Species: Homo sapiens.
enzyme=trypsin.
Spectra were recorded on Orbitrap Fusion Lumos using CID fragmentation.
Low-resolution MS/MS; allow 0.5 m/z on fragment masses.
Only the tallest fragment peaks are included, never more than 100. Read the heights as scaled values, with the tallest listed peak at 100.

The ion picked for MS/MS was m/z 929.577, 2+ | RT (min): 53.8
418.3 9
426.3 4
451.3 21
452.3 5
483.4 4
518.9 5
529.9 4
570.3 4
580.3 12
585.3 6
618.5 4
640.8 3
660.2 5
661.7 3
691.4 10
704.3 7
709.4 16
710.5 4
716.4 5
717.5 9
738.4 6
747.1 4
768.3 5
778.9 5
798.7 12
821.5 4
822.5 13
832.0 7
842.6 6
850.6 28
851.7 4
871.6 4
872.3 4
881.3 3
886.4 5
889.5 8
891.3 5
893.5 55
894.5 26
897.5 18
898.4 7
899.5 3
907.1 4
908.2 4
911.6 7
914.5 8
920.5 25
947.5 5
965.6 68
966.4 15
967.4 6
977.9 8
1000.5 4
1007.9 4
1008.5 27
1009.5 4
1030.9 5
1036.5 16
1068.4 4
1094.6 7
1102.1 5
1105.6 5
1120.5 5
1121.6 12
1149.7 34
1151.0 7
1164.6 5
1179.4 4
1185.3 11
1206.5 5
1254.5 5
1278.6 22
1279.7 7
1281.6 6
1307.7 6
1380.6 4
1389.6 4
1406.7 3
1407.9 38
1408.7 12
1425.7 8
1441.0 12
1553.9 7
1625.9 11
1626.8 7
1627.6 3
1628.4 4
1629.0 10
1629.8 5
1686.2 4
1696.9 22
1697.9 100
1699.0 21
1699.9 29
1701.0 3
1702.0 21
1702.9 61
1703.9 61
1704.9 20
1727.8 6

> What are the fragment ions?
ion	m/z
y1 +K[TMTpro]	451.3
y2 +E	580.3
y3 +E	709.4
y4 +I	822.5
y5 +A	893.5
y6 +D	1008.5
b1 +[TMTpro]-L	418.3
b2 +K[TMTpro]	850.6
b3 +D	965.6
b4 +A	1036.5
b5 +I	1149.7
b6 +E	1278.6
b7 +E	1407.9
y3-H2O	691.4
parent-H2O 2+	920.5
y1 13C	452.3
y3 13C	710.5
b2 13C	851.7
y5 13C	894.5
b3 13C	966.4
y6 13C	1009.5
b6 13C	1279.7
b7 13C	1408.7

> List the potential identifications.
[TMTpro]-LK[TMTpro]DAIEEK[TMTpro]
Reliability: 0.99

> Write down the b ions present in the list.
b1, b2, b3, b4, b5, b6 and b7.

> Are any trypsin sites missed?
missed=1; after K2.

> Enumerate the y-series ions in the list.
y1, y2, y3, y4, y5 and y6.

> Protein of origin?
Unconventional myosin-Ib (MYO1B, O43795), residues 979 to 986.